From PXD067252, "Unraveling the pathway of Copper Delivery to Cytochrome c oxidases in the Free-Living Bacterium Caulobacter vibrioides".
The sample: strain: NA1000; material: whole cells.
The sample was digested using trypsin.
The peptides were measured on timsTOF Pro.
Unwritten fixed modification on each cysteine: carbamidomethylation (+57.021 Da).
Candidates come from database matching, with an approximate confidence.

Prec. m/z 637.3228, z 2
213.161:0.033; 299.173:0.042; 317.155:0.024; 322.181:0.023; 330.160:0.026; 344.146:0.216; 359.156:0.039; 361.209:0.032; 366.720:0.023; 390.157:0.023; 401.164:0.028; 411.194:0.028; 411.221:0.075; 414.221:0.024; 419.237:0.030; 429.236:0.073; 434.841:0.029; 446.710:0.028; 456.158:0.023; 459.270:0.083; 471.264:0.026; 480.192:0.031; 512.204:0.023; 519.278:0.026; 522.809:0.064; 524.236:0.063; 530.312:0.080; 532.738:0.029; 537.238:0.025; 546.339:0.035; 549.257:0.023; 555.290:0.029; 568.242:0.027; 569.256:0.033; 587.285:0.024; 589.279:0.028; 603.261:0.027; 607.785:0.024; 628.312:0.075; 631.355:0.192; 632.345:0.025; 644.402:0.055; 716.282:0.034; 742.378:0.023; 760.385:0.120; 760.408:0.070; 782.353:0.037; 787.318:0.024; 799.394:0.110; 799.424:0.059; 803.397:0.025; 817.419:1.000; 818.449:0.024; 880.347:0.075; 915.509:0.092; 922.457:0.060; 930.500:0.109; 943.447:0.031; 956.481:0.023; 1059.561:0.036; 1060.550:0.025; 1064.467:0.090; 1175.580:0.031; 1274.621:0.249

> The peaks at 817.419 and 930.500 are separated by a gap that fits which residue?
The spacing comes out at 113.081. That corresponds to leucine or isoleucine (L/I), residue mass 113.084.

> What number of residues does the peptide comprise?
12 amino acid residues.

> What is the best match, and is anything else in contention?
VDEIGETALNGR
Estimated probability: 0.99

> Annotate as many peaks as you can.
459.270 = y4; 530.312 = y5; 631.355 = y6; 760.385 = y7; 817.419 = y8; 930.500 = y9; 1059.561 = y10; 344.146 = b3; 742.378 = y7-H2O; 799.394 = y8-H2O; 628.312 = parent-H2O^2+; 299.173 = int ALN; 359.156 = int GETA

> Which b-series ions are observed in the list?
b3.

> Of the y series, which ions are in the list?
y4, y5, y6, y7, y8, y9 and y10.

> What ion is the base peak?
mz=817.419; ion=y8; description=the last 8 residues (GETALNGR), charge 1+

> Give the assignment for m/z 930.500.
At m/z 930.500 the ion is y9, which denotes the last 9 residues (IGETALNGR), charge 1+.